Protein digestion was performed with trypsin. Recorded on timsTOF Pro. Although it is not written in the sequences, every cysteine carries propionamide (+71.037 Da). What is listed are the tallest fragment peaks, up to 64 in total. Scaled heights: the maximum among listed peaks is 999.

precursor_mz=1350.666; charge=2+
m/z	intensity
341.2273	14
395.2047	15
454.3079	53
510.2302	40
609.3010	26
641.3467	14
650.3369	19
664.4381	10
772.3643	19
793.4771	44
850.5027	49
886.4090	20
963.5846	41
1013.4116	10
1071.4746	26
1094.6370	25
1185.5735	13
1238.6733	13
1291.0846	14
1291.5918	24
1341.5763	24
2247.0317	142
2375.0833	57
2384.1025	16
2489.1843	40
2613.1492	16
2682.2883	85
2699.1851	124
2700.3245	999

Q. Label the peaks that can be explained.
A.
395.2047  y3+
510.2302  y4+
609.3010  y5+
772.3643  y6+
886.4090  y7+
1071.4746  y9+
2247.0317  y20+
2375.0833  y21+
454.3079  b4+
664.4381  b6+
793.4771  b7+
850.5027  b8+
963.5846  b9+
1094.6370  b10+
1238.6733  b12+
2700.3245  precursor+

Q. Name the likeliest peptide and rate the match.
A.
1) VILQPIEGIMGSDYINANYVDGYR, probability 0.99

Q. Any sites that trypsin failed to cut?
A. No missed cleavages.

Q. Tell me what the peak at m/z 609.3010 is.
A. The identity of the m/z 609.3010 peak is y5+: the last 5 residues (VDGYR), charge 1+.

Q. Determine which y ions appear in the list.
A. y3, y4, y5, y6, y7, y9, y20 and y21.